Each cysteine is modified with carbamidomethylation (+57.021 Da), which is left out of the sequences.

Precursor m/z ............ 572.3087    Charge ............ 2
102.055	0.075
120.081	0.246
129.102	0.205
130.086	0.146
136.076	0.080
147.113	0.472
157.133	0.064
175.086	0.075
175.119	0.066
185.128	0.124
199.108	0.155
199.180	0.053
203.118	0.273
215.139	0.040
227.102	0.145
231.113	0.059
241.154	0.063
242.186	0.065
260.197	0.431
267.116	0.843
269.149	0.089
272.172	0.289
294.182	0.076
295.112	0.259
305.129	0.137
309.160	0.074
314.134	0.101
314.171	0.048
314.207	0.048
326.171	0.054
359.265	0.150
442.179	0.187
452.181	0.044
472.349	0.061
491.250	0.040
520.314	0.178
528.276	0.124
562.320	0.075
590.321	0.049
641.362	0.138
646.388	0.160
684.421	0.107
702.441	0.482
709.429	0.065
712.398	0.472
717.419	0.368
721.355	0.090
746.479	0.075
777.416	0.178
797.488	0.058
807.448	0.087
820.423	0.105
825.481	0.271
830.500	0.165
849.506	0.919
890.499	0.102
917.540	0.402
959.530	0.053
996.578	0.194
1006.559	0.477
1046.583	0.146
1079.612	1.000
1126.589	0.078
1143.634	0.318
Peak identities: imm. E (102.055) | imm. F (120.081) | y1-H2O (129.102) | y1-NH3 (130.086) | y1 (147.113) | b2-CH4SO (231.113) | y2-H2O (242.186) | y2 (260.197) | a2 (267.116) | b2 (295.112) | internal TLV (314.207) | y3 (359.265) | b3 (442.179) | y4 (472.349) | internal FETL (491.250) | y6 (702.441) | b6-CH4SO (721.355) | b7-CH4SO (820.423) | y7 (849.506) | y8 (996.578)
Match: M[+15.9949]FFETLVLK - confident
PTMs: oxidation on M1 | Formula: C55H86N10O14S | Theoretical neutral mass: 1142.6046 Da | Matched intensity: 41% | Bond coverage: 7 of 8 | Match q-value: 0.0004 | Residues the ladder does not order: E4-T5

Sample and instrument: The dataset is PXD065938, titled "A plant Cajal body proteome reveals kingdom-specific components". The sample derives from Nicotiana benthamiana. Recorded for this sample: material: leaf nuclear fractions and isolated Cajal bodies; extract: fluorescence-activated sorted nuclei and particles, crosslink reversed; method: label-free, Orbitrap Exploris 480, top20 HCD; pooled peak list. Protein digestion was performed with trypsin. Processing: isotope clusters collapsed and converted to charge 1; other peaks left as measured.